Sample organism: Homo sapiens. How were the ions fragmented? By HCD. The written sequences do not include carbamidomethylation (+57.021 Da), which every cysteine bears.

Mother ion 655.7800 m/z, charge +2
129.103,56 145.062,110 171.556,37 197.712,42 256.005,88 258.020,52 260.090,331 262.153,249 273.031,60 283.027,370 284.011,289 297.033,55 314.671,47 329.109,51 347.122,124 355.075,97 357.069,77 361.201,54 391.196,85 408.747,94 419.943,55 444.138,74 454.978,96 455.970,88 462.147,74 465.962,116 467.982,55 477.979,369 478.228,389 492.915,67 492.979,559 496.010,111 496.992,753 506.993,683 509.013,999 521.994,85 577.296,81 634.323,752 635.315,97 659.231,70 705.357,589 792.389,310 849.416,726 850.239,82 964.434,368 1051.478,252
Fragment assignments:
m/z 262.153: y2+ +SR
m/z 391.196: y3+ +E
m/z 478.228: y4+ +S
m/z 577.296: y5+ +V
m/z 634.323: y6+ +G
m/z 705.357: y7+ +A
m/z 792.389: y8+ +S
m/z 849.416: y9+ +G
m/z 964.434: y10+ +D
m/z 1051.478: y11+ +S
m/z 145.062: b2+ +SG
m/z 260.090: b3+ +D
m/z 347.122: b4+ +S
m/z 462.147: b5+ +D
m/z 329.109: b4-H2O+
m/z 444.138: b5-H2O+
m/z 659.231: b8-H2O+
Best hit: SGDSDGSAGVSESR, probability 0.99
PTMs: none; Monoisotopic mass: 1309.5382 Da; Share of listed intensity explained: 45%; Bonds covered: 11 of 13; Protein match: Transcription factor SOX-5 (SOX5, P35711); Position in protein: 528-541; Measured neutral mass: 1309.545 Da; Stretches of unproven order: S1-G2, S13-R14